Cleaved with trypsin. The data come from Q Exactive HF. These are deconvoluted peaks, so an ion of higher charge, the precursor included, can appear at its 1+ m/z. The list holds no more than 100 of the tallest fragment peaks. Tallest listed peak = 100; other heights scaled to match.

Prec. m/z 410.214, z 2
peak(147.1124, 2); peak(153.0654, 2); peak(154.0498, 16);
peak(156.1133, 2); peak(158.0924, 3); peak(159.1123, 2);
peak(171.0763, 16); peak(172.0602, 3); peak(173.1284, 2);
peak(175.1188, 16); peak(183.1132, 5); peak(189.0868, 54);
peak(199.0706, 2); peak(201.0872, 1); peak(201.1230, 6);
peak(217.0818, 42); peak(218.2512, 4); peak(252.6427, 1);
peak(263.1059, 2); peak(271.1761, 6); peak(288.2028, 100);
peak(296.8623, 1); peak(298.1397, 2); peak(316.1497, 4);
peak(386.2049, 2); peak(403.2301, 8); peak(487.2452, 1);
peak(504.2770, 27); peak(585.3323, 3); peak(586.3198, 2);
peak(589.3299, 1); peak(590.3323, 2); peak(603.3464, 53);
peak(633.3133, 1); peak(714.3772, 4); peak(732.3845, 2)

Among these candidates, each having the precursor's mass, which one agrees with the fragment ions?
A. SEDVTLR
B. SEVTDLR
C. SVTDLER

Best fit: B
Matches (b and y ions) = 5 for A, 9 for B and 3 for C.

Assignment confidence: near certain
Fragment matches:
m/z 288.2028: y2
m/z 189.0868: a2
m/z 603.3464: y5
m/z 217.0818: b2
m/z 504.2770: y4
m/z 175.1188: y1
m/z 403.2301: y3
m/z 201.1230: internal VT
m/z 271.1761: y2-NH3
m/z 183.1132: internal VT-H2O
m/z 316.1497: b3
m/z 714.3772: y6-H2O
m/z 158.0924: y1-NH3
m/z 585.3323: y5-H2O
m/z 732.3845: y6
m/z 173.1284: internal VT-CO
m/z 298.1397: b3-H2O
m/z 386.2049: y3-NH3
m/z 199.0706: b2-H2O
m/z 586.3198: y5-NH3
m/z 252.6427: y4^2+